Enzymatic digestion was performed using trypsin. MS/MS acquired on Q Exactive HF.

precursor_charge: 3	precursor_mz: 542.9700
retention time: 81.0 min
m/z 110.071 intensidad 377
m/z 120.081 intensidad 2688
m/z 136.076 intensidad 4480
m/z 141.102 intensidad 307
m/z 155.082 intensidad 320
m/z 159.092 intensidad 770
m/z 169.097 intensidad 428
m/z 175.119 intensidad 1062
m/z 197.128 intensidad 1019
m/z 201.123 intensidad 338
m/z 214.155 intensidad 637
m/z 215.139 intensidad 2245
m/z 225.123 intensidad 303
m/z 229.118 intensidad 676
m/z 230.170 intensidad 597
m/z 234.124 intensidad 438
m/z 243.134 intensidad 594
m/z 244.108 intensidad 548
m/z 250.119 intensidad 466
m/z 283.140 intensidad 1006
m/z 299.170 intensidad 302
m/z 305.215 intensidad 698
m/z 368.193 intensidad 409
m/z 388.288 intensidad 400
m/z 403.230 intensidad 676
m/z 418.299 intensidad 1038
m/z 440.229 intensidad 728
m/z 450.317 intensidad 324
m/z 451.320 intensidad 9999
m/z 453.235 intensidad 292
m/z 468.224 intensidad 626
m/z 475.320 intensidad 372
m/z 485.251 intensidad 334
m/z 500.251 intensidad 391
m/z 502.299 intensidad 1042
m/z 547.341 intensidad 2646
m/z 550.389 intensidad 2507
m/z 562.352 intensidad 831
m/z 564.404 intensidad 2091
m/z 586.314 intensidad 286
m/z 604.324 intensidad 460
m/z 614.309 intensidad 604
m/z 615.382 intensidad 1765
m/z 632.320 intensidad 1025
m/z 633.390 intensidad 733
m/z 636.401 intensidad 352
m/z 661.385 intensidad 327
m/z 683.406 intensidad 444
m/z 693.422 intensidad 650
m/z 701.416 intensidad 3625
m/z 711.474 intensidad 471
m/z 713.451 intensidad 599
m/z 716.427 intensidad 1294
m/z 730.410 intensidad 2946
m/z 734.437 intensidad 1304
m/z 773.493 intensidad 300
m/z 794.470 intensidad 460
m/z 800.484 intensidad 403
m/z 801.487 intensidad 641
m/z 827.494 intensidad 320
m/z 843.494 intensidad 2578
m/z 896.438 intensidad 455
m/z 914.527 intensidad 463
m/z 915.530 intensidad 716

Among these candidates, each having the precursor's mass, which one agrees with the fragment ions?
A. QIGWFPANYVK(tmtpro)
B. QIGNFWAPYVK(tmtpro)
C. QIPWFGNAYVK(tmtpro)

A, QIGWFPANYVK(tmtpro).

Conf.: 0.99
Ions assigned: 120.081 -> immonium F, 136.076 -> immonium Y, 159.092 -> immonium W, 214.155 -> a2, 225.123 -> b2-NH3, 283.140 -> int PAN, 299.170 -> b3, 305.215 -> intact tag, 451.320 -> y1, 468.224 -> b4-NH3, 485.251 -> b4, 550.389 -> y2, 604.324 -> a5, 614.309 -> b5-H2O, 632.320 -> b5, 713.451 -> y3, 827.494 -> y4, 896.438 -> b8-H2O